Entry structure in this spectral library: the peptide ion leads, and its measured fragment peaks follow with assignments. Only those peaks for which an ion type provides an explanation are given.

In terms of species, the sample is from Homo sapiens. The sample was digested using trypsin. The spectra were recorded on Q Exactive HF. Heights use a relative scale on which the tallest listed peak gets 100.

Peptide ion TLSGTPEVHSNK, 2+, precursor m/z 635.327
110.07 -- 13 (immonium H)
129.10 -- 6 (y1-H2O)
145.06 -- 3 (internal-SG)
147.11 -- 3 (y1)
187.14 -- 100 (a2)
215.14 -- 25 (b2)
225.10 -- 2 (internal-HS)
228.10 -- 3 (internal-SGT-H2O)
246.11 -- 5 (internal-SGT)
261.16 -- 2 (y2)
302.17 -- 3 (b3)
341.18 -- 3 (b4-H2O)
348.19 -- 6 (y3)
405.71 -- 11 (y7 2+)
442.23 -- 4 (b5-H2O)
447.23 -- 3 (y8-H2O 2+)
463.23 -- 3 (internal-PEVH)
467.24 -- 3 (y4-H2O)
485.25 -- 15 (y4)
519.26 -- 5 (y10-H2O 2+)
528.26 -- 4 (y10 2+)
550.27 -- 3 (internal-PEVHS)
584.32 -- 8 (y5)
626.32 -- 3 (prec-H2O 2+)
713.36 -- 3 (y6)
792.40 -- 4 (y7-H2O)
793.39 -- 4 (y7-NH3)
810.41 -- 46 (y7)
911.46 -- 4 (y8)
950.47 -- 3 (y9-H2O)
968.48 -- 11 (y9)
1037.50 -- 10 (y10-H2O)
1055.51 -- 51 (y10)
ID confidence: almost certain, 99%